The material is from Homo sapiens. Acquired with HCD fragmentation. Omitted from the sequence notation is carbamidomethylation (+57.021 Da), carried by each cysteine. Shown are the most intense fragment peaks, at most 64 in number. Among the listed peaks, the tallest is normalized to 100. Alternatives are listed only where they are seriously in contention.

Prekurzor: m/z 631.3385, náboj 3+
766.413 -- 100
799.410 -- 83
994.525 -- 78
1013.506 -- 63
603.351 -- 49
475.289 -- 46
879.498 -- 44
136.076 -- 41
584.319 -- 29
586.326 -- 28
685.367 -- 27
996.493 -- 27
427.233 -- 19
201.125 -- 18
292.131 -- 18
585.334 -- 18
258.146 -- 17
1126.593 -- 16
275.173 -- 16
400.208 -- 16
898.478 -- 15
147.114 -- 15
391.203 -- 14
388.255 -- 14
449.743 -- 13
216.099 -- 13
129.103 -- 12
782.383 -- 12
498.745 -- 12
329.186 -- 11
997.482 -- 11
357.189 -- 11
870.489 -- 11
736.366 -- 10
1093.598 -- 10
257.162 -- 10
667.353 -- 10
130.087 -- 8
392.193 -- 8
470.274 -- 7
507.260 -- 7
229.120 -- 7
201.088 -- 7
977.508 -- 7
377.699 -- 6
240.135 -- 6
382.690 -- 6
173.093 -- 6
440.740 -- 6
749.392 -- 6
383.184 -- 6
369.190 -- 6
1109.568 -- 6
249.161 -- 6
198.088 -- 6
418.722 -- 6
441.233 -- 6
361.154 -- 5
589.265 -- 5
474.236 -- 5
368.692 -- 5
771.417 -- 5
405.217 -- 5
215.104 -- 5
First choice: VEKLNTNVDLYQSLQK
Confidence in the match: 0.90
Also possible: none
Mods: none
Theoretical neutral mass: 1891.0051 Da
Error: -6.0 ppm
Protein: Mitochondrial intermediate peptidase (MIPEP, Q99797)
Protein positions: 149-164
Order not shown by the fragments: V1-E2, K3-N7
Fragment assignments: 129.103 y(1)-H2O, 130.087 y(1)-NH3, 136.076 imm Y, 147.114 y(1), 198.088 internal-NT-H2O, 201.125 a(2), 215.104 internal-VD, 216.099 internal-NT, 229.120 b(2), 257.162 y(2)-H2O, 258.146 y(2)-NH3, 275.173 y(2), 292.131 internal-YQ, 329.186 internal-LNT, 388.255 y(3), 405.217 internal-LYQ, 475.289 y(4), 585.334 y(5)-H2O, 586.326 y(5)-NH3, 603.351 y(5), 749.392 y(6)-NH3, 766.413 y(6), 879.498 y(7), 977.508 y(8)-NH3, 994.525 y(8), 1093.598 y(9)